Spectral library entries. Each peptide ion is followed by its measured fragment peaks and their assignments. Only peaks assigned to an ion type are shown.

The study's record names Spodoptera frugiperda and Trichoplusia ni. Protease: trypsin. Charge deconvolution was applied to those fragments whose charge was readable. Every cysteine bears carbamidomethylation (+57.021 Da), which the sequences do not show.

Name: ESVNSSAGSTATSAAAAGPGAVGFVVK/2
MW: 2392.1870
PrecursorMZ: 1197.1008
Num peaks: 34
129.102 10 y(1)-H2O
147.113 16 y(1)
199.071 13 b(2)-H2O
202.082 22 int NS
214.119 14 int VN
217.082 10 b(2)
246.181 24 y(2)
283.140 10 int AGPG
298.138 20 b(3)-H2O
301.150 13 int SVN
304.165 24 int VGF
325.187 11 int PGAV
345.250 15 y(3)
382.210 14 int PGAVG
403.234 11 int VGFV
412.182 19 b(4)-H2O
492.319 13 y(4)
499.214 24 b(5)-H2O
529.279 11 int PGAVGF
549.340 67 y(5)
648.409 34 y(6)
714.301 10 b(8)-H2O
873.521 58 y(9)
930.541 100 y(10)
1001.579 59 y(11)
1072.615 41 y(12)
1143.656 40 y(13)
1214.699 24 y(14)
1301.723 34 y(15)
1402.771 32 y(16)
1473.805 25 y(17)
1574.850 12 y(18)
1718.906 22 y(20)
1789.948 10 y(21)
Assignment confidence: near certain

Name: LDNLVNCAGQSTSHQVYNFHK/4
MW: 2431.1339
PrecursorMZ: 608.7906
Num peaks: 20
110.072 100 imm. H
120.081 18 imm. F
129.102 18 y(1)-H2O
133.043 59 imm. C(cam)
136.076 91 imm. Y
147.113 18 y(1)
229.118 26 b(2)
266.161 23 y(2)-H2O
284.172 34 y(2)
343.161 75 b(3)
428.250 25 a(4)
456.246 36 b(4)
555.314 28 b(5)
708.349 25 y(5)
807.414 18 y(6)
1072.534 25 y(8)
1347.641 37 y(11)
1458.674 21 y(12)-NH3
1532.721 50 y(13)
1603.758 21 y(14)
Assignment confidence: near certain